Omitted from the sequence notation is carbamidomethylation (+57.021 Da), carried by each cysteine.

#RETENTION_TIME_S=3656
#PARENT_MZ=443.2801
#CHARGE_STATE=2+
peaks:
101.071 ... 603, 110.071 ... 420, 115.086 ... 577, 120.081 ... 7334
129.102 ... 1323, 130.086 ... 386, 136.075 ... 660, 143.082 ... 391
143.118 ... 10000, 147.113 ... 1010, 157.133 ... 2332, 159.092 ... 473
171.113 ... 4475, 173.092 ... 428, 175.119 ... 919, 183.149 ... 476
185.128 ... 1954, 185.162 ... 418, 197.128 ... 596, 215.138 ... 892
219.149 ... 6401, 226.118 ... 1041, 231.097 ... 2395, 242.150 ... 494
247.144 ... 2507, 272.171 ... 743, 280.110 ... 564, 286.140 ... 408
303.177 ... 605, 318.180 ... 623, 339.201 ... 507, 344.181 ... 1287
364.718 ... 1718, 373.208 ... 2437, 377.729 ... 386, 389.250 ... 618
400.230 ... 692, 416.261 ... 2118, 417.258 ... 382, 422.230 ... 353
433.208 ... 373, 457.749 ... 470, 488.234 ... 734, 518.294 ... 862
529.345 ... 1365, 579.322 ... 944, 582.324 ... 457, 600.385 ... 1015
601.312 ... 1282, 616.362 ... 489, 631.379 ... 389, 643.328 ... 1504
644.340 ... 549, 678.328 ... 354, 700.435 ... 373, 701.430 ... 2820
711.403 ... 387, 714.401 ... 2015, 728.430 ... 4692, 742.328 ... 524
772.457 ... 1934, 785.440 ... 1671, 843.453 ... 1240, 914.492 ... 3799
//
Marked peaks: 701.430 = y7, 157.133 = a2, 416.261 = y4, 185.128 = b2, 529.345 = y5, 600.385 = y6, 175.119 = y1, 339.201 = b4-H2O, 377.729 = y8-H2O++
Best match: IATAIGIAR (99%)
Modified residues: none
Calculated mass: 884.5444 Da
Mass error: +1.5 ppm
Cleavages seen: 5 of 8
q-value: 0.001
Measured neutral mass: 884.546 Da
Order taken from the database: I1-A2, G6-A8
Likely co-fragmented peptide: AVFVADPIENKK/3 at m/z 444.25, with 147.113 = y1, 171.113 = b2, 318.180 = b3, 389.250 = y3, 518.294 = y4, 631.379 = y5, 728.430 = y6, 843.453 = y7, 914.492 = y8

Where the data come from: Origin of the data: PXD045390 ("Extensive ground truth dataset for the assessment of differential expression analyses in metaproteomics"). Cleaved with trypsin. The instrument was Orbitrap Exploris 480, and the fragmentation method was HCD.